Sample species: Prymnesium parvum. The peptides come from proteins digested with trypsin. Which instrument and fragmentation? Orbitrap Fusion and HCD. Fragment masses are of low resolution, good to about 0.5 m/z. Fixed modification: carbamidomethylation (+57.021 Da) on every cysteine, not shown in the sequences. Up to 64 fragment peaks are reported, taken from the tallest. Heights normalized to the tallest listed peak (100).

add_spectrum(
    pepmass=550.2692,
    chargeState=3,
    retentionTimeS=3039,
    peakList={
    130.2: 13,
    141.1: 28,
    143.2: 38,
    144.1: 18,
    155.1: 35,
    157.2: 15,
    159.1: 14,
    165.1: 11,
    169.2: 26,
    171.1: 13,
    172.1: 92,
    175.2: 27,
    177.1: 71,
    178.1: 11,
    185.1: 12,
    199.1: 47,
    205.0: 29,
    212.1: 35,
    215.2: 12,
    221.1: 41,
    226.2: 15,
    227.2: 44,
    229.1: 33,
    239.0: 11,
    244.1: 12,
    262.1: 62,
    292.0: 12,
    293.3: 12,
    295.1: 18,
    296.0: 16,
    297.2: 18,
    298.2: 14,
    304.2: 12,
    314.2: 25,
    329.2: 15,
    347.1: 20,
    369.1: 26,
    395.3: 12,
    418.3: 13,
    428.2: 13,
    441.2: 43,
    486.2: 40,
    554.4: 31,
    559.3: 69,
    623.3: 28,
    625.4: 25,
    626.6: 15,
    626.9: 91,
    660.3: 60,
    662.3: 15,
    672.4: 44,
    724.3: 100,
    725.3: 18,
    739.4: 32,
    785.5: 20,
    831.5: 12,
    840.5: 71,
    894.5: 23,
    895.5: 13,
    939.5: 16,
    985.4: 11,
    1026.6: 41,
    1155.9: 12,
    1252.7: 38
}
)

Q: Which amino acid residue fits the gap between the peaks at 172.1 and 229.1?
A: The separation is 57.0, consistent with glycine (G) at residue mass 57.0.

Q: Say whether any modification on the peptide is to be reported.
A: The answer is no.

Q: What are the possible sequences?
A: NGGPAPESVTNAIHER (99%)

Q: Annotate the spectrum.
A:
- 155.1: b2-NH3+
- 157.2: y1-H2O+
- 172.1: b2+
- 175.2: y1+
- 212.1: b3-NH3+
- 221.1: y3++
- 229.1: b3+
- 304.2: y2+
- 314.2: y8+++
- 418.3: y11+++
- 441.2: y3+
- 554.4: y4+
- 623.3: b7+
- 625.4: y5+
- 626.9: y11++
- 662.3: y12++
- 739.4: y6+
- 840.5: y7+
- 939.5: y8+
- 1026.6: y9+
- 1252.7: y11+

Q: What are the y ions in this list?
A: y1, y2, y3, y4, y5, y6, y7, y8, y9, y11 and y12.

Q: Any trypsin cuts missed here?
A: Missed sites: 0.

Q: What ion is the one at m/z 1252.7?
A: What appears at m/z 1252.7 is y11+, namely the last 11 residues (PESVTNAIHER), charge 1+.